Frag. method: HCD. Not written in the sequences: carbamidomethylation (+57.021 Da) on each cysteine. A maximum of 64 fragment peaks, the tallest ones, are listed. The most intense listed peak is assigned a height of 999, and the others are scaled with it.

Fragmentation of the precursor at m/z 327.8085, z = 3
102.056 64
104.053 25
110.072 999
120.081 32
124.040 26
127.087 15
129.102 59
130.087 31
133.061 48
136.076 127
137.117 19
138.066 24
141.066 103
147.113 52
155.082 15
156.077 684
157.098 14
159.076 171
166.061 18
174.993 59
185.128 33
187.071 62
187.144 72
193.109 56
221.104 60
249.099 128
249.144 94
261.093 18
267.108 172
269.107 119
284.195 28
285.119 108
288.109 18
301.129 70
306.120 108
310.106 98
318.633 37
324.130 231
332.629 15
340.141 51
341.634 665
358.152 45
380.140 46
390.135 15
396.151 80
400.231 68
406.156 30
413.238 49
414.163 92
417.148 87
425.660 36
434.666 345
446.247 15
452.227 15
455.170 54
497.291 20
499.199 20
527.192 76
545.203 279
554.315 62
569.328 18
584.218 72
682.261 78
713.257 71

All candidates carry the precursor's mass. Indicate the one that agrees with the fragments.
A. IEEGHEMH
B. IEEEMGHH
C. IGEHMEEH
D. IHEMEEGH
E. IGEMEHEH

Chosen: C (IGEHMEEH).

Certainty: 99%
Assignments: imm(E) at 102.056 | imm(M) at 104.053 | imm(H) at 110.072 | y1-18 at 138.066 | y1 at 156.077 | int GE-28 at 159.076 | int GE at 187.071 | int ME at 261.093 | y2-18 at 267.108 | int HM at 269.107 | y2 at 285.119 | int GEH-18 at 306.120 | int GEH at 324.130 | y5-18(2+) at 332.629 | y5(2+) at 341.634 | int MEE at 390.135 | y3-18 at 396.151 | y6(2+) at 406.156 | y3 at 414.163 | y7-18(2+) at 425.660 | y7(2+) at 434.666 | int GEHM at 455.170 | y4-18 at 527.192 | y4 at 545.203 | y5 at 682.261